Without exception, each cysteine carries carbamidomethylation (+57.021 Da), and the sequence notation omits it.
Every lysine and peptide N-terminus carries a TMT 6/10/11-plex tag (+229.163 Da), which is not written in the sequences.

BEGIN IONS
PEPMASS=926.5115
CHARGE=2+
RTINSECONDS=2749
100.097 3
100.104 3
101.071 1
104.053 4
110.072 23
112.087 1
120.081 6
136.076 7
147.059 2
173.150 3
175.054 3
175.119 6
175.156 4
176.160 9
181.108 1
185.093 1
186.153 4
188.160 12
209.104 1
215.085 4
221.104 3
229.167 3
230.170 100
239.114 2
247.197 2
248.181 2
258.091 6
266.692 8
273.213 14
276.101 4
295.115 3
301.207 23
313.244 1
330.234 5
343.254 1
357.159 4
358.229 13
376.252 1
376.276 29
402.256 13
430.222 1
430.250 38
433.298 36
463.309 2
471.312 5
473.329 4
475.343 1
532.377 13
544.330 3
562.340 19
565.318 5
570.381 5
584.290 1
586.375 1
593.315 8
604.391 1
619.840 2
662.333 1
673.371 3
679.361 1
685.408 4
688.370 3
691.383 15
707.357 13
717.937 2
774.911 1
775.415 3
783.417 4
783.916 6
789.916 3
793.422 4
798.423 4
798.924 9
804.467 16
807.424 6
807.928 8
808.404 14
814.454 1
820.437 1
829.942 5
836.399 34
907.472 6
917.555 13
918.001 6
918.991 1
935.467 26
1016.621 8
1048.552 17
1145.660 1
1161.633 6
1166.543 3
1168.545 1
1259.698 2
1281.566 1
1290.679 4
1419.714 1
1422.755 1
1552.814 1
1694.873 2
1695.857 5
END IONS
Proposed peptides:
1. AEYNEVLLEEGK (prob. 99%)
Mass error: +2.9 ppm
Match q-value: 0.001
Protein: Receptor-interacting serine/threonine-protein kinase 1 (Ripk1, Q60855)
Location: 54-65
Organism: Mus musculus
Stretches of unproven order: none
Annotated peaks: {"Imm-Y": 136.08, "whole tag": 230.17, "a1": 273.21, "b1": 301.21, "y1": 376.28, "a2": 402.26, "b2": 430.25, "y2": 433.30, "y3-H2O": 544.33, "y3": 562.34, "a3": 565.32, "b3": 593.32, "y4-H2O": 673.37, "a4": 679.36, "y4": 691.38, "b4": 707.36, "y5": 804.47, "a5": 808.40, "b5": 836.40, "a6": 907.47, "y6": 917.56, "precursor-NH3++": 918.00, "b6": 935.47, "y7": 1016.62, "b7": 1048.55, "y8": 1145.66, "b8": 1161.63, "y9": 1259.70, "b9": 1290.68, "b10": 1419.71}

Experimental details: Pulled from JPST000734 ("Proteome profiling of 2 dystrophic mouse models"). The sample originates from Mus musculus. Sample conditions: strain: C57BL/6 background; material: tibialis anterior muscle; health: mixed: healthy and Duchenne muscular dystrophy models; multiplexed genotypes: wild type, mdx, mdx52 (3 mice each); fraction: IEF fraction 26. The enzyme used for digestion was trypsin. Tandem mass spectra were obtained on Q Exactive by means of HCD fragmentation.